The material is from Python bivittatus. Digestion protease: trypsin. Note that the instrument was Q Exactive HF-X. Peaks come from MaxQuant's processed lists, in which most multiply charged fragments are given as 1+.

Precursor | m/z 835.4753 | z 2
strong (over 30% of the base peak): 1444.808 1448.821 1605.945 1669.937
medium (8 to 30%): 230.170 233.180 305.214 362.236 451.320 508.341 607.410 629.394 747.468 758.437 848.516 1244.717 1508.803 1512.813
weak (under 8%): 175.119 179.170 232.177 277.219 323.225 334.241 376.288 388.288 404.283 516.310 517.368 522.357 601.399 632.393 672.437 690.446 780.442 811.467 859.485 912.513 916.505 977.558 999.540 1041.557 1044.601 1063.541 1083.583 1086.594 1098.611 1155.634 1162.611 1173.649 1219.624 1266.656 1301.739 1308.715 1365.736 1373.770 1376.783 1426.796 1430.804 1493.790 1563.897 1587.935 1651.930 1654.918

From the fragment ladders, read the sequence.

The neutral mass is 1668.936 Da for the 2+ precursor at m/z 835.4753.

Beginning at water plus a proton (19.018), read the y ions from the C-terminus:
y1 451.320: +432.302 = K(+304.21)
y2 508.341: +57.021 = G
y3 607.410: +99.069 = V
y5 811.467: +204.057 = possibly G + M(+15.99) (order not shown)
y6 912.513: +101.046 = T
y7 1041.557: +129.044 = E
y ion 1308.715: +267.158 = a stretch of undetermined residues
Gap from the last y ion to MH+: 361.23 = G with the terminal +304.21

From the N-terminus, the b series, with one proton (1.007) as its origin:
b1 362.236: +361.229 = G with the terminal +304.21
b3 516.310: +154.074 = possibly G + P (order not shown)
b4 629.394: +113.084 = L/I
b5 758.437: +129.043 = E
b6 859.485: +101.048 = T
b7 916.505: +57.020 = G
b8 1063.541: +147.036 = M(+15.99)
b9 1162.611: +99.070 = V
b10 1219.624: +57.013 = G
End of the b ladder to MH+ - H2O: 432.31 = K(+304.21)

These singly charged ions give only part of the sequence: (tmtpro)-G{154.074}LETGM(ox)VGK(tmtpro). L stands for leucine or isoleucine, which have the same mass.

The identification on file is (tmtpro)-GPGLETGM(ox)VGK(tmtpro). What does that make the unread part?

PG accounts for the 154.074 gap (calc. 154.074).
Calculated mass 1668.937 Da; observed 1668.936 Da.

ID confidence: 0.99
Peaks accounted for: 305.21 (intact tag), 334.24 (a1), 362.24 (b1), 451.32 (y1), 508.34 (y2), 516.31 (b3), 601.40 (a4), 607.41 (y3), 629.39 (b4), 690.45 (y4-CH4SO), 747.47 (y5-CH4SO), 758.44 (b5), 811.47 (y5), 848.52 (y6-CH4SO), 859.49 (b6), 912.51 (y6), 916.51 (b7), 977.56 (y7-CH4SO), 999.54 (b8-CH4SO), 1041.56 (y7), 1063.54 (b8), 1098.61 (b9-CH4SO), 1155.63 (b10-CH4SO), 1162.61 (b9), 1219.62 (b10), 1244.72 (y10-CH4SO), 1308.72 (y10), 1669.94 (precursor)